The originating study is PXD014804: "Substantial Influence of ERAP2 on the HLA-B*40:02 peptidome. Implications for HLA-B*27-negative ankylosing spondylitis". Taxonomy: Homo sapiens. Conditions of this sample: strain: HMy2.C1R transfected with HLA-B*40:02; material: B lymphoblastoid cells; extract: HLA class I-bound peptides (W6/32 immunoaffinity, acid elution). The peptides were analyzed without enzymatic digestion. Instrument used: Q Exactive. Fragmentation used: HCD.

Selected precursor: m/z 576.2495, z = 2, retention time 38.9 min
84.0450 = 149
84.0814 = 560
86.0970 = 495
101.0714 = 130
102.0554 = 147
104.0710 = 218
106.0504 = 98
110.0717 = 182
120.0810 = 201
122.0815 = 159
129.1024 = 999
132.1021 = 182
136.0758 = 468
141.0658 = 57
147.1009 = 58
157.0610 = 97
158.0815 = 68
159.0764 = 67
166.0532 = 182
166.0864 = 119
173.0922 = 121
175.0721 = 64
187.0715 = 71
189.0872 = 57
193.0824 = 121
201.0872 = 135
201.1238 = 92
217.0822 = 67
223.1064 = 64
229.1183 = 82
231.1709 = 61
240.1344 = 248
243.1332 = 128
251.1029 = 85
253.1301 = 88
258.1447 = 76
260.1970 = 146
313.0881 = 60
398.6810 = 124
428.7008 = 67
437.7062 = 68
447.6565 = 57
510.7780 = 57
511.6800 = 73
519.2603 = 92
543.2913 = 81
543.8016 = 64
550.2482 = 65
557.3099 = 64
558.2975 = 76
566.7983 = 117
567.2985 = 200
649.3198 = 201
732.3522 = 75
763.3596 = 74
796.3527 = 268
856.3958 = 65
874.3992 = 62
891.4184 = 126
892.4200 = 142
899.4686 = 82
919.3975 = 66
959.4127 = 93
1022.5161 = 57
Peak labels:
y1: 106.0504
y2: 193.0824
b2: 258.1447
b4: 550.2482
b5: 649.3198
b6: 796.3527
b6^2: 398.6810
b7: 959.4127
y2-H2O: 175.0721
b2-H2O: 240.1344
b6-CH4SO: 732.3522
Imm-E-H2O: 84.0450
Imm-K-NH3: 84.0814
Imm-E: 102.0554
Imm-Y: 136.0758
Possible peptides:
* KEYEVM(+15.99)YSS: 0.99
Bonds covered: 6 of 8 | Protein match: La-related protein 4 (LARP4, Q71RC2) | Protein's organism: Homo sapiens | Neutral mass: 1150.484 Da | Residues whose order the peaks leave open: K1-E2, Y3-E4